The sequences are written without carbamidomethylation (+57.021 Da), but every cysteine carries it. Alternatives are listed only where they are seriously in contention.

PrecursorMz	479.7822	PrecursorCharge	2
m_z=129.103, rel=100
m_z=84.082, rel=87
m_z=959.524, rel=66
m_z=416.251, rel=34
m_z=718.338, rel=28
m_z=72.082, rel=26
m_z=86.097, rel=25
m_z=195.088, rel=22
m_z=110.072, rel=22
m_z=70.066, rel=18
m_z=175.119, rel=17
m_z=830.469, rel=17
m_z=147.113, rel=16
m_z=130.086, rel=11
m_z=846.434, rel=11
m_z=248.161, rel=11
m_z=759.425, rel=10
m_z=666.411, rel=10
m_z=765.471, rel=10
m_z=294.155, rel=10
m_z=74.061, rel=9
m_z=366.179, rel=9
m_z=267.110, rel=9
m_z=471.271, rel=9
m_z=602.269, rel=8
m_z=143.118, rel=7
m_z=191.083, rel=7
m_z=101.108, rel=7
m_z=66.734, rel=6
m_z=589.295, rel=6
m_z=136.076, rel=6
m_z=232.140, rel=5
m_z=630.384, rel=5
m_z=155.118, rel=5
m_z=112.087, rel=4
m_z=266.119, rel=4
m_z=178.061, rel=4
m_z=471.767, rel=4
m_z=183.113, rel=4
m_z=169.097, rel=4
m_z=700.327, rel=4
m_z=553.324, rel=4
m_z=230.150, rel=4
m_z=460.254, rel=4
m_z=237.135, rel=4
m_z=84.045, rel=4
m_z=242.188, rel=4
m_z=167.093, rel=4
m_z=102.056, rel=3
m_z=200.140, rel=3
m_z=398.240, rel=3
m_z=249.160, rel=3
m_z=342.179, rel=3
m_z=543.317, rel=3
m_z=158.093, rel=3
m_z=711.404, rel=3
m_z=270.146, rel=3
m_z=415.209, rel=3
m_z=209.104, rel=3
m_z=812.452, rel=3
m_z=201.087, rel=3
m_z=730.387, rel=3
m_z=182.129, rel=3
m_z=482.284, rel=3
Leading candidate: KAETLPATK, 0.99
Chemical formula: C42H75N11O14
Precursor error: +0.4 ppm
Explained intensity: 53%
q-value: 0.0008
From protein: Phosphate-binding protein (pstS1, A0ABY3Z5U7)
Protein's organism: Streptomyces rimosus
Neutral mass: 957.550 Da
Termini: one end was not made by the enzyme
Order not shown by the fragments: T4-L5, P6-A7
Fragment matches: 147.113: y1; 248.161: y2; 416.251: y4; 630.384: y6; 759.425: y7; 830.469: y8; 200.140: b2; 543.317: b5; 711.404: b7; 812.452: b8; 129.103: y1-H2O; 130.086: y1-NH3; 230.150: y2-H2O; 398.240: y4-H2O; 182.129: b2-H2O; 183.113: b2-NH3; 101.108: a1; 471.271: prec-NH3^2; 270.146: int. PAT; 70.066: imm(P); 74.061: imm(T); 84.045: imm(E-H2O); 84.082: imm(K-NH3); 86.097: imm(L/I); 102.056: imm(E)

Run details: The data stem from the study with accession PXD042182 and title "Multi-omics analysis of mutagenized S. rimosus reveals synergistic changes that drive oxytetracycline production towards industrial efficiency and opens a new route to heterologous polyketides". The material is from Streptomyces rimosus subsp. rimosus. Recorded for this sample: material: cells. Proteins were digested with trypsin. Spectrometer: Q Exactive HF. Fragment m/z values are singly charged equivalents where a charge could be assigned, and as recorded otherwise.